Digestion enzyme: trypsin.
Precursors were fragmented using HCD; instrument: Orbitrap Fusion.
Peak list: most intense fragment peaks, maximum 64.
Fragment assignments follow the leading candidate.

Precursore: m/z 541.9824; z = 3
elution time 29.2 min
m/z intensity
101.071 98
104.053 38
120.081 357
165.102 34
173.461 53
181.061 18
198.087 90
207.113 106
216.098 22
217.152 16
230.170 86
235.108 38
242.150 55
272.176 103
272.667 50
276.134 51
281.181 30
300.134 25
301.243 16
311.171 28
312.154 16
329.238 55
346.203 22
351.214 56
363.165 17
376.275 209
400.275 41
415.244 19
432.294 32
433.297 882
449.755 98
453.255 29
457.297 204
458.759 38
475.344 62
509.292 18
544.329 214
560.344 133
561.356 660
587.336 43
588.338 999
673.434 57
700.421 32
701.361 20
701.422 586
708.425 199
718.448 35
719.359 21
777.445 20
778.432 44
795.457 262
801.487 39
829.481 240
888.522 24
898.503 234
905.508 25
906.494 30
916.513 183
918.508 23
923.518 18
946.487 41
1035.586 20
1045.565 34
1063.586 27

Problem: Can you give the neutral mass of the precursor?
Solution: From (m/z − 1.00728) × 3 we get 1622.925 Da.

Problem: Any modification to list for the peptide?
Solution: The answer is yes: a TMT 6/10/11-plex tag on the N-terminus and a TMT 6/10/11-plex tag on K11.

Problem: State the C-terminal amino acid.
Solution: That is lysine (K).

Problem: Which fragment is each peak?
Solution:
y1	376.275
y2	433.297
y2²⁺	217.152
y3	561.356
y3²⁺	281.181
y4	708.425
y5	795.457
y6	923.518
b1	329.238
b2	400.275
b3	457.297
b4	588.338
b5	701.422
b6	829.481
b7	916.513
b8	1063.586
y3-NH3	544.329
y3-NH3²⁺	272.667
y4-NH3²⁺	346.203
y5-H2O	777.445
y5-NH3	778.432
y6-H2O	905.508
y6-NH3	906.494
y6-H2O²⁺	453.255
b7-H2O	898.503
b8-H2O	1045.565
a1	301.243
a4	560.344
a6	801.487
a7	888.522
a8	1035.586
internal-QS-H2O	198.087
internal-SF-CO	207.113
internal-QS	216.098
internal-SF	235.108
internal-LQ	242.150
internal-FQ	276.134
internal-QSF	363.165
imm. Q	101.071
imm. M	104.053
imm. F	120.081
whole tag	230.170

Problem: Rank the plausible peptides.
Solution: (tmt)-VAGMLQSFQGK(tmt) 99%

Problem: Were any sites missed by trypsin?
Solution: No missed cleavages.

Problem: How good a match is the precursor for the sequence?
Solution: A theoretical m/z of 541.9813 puts the error at +2.1 ppm.

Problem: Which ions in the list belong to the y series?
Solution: y1, y2, y3, y4, y5 and y6.